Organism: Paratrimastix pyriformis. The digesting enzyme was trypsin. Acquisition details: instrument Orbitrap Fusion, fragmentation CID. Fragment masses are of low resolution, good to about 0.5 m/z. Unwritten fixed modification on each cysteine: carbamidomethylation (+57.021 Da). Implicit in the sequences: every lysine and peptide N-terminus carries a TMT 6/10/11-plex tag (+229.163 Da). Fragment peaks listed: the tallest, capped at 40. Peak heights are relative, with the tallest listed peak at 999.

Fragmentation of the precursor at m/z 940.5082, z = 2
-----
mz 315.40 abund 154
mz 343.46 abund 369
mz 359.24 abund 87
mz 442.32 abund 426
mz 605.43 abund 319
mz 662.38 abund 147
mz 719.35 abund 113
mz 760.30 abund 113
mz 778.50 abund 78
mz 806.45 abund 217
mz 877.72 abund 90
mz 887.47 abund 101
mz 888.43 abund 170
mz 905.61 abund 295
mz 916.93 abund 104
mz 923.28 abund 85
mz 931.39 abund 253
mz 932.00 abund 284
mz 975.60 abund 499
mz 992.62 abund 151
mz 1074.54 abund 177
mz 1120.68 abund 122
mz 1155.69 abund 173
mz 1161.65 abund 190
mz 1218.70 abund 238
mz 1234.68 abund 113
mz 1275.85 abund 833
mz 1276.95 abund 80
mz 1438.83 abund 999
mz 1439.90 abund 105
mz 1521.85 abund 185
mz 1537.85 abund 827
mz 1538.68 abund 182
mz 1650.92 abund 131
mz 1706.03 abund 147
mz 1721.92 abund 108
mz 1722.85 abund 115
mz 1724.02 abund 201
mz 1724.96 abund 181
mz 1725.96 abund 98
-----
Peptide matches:
- IVYGGSVSGANSAELAR: almost certain, 99%
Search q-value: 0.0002; Neutral mass: 1879.002 Da
Peak labels: a1 = 315.40 | b1 = 343.46 | y3 = 359.24 | b2 = 442.32 | b3 = 605.43 | b4 = 662.38 | b5 = 719.35 | y7 = 760.30 | a6 = 778.50 | b6 = 806.45 | a7 = 877.72 | b7-H2O = 887.47 | y9 = 888.43 | b7 = 905.61 | precursor-H2O^2+ = 931.39 | y10 = 975.60 | b8 = 992.62 | y11 = 1074.54 | b10 = 1120.68 | y12 = 1161.65 | y13 = 1218.70 | b11 = 1234.68 | y14 = 1275.85 | y14 M+1 = 1276.95 | y15 = 1438.83 | y15 M+1 = 1439.90 | b14 = 1521.85 | y16 = 1537.85 | y16 M+1 = 1538.68 | b16 = 1706.03